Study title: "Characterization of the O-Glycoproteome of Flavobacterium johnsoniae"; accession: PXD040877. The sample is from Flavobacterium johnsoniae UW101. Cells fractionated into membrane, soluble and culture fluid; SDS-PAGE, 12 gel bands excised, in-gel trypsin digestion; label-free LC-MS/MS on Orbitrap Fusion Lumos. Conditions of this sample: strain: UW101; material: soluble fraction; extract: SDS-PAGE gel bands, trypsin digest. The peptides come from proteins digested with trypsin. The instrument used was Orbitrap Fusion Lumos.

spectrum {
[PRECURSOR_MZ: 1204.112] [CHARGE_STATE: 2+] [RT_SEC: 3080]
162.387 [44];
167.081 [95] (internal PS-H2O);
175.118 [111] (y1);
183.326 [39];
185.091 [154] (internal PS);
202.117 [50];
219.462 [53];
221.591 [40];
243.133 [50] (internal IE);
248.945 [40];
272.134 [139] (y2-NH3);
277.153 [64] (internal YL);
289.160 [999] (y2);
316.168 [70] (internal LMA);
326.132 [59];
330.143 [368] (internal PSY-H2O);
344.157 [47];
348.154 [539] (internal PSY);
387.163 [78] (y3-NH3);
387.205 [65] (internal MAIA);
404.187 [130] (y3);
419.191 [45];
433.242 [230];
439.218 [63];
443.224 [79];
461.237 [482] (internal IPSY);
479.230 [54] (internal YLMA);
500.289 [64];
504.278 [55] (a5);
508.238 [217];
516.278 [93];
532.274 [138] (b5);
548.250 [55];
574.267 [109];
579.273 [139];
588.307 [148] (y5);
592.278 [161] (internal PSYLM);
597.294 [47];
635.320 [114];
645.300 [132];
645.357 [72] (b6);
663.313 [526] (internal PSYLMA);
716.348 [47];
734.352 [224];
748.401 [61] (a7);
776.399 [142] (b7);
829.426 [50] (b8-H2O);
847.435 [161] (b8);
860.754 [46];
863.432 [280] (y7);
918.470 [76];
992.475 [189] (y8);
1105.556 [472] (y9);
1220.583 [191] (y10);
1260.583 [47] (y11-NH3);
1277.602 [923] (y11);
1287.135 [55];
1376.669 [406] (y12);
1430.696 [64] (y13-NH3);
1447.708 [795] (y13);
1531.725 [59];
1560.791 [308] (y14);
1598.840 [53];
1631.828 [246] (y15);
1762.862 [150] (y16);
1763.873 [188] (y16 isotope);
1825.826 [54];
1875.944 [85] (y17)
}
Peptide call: AIPSYLMAIAVGDIEFQAIDNR - 99%
Mods: none
Formula: C108H171N27O33S
Share of listed intensity explained: 80%
Bond coverage: 15 of 21
Protein match: Aminopeptidase N (Fjoh_1551, A5FJN6)
Protein positions: 211-232
Organism: Flavobacterium johnsoniae
Neutral mass: 2406.209 Da